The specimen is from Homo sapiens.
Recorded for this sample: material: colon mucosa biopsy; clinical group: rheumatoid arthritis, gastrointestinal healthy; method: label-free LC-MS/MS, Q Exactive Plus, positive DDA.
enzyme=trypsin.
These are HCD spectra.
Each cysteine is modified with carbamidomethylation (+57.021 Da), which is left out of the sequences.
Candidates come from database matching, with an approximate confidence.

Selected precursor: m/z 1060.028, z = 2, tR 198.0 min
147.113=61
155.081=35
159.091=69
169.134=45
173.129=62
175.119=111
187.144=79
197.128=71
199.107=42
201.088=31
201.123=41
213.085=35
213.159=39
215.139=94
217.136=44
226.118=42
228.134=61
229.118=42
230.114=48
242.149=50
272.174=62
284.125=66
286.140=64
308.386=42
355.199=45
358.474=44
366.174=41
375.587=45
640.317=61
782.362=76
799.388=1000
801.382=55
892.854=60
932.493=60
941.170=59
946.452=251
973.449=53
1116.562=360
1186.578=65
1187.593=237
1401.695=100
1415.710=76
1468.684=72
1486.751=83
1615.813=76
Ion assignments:
mz,ion
175.119,y(1) +R
799.388,y(7)
946.452,y(8) +F
1116.562,y(10) +GL
1187.593,y(11) +A
1415.710,y(13) +N(+0.98)L
1486.751,y(14) +A
1615.813,y(15) +E
215.139,b(2) +TL
782.362,y(7)-NH3
197.128,b(2)-H2O
187.144,a(2)
201.088,int(AE)
201.123,int(N(+0.98)L-CO)
229.118,int(N(+0.98)L)
242.149,int(LAG)
Best hit: TLMSAEAN(+0.98)LAGLFPPNGMQR (more likely than not, 80%); alternatively TLMSAEANLAGLFPPNGMQR with an M+1 precursor (less likely, 10%)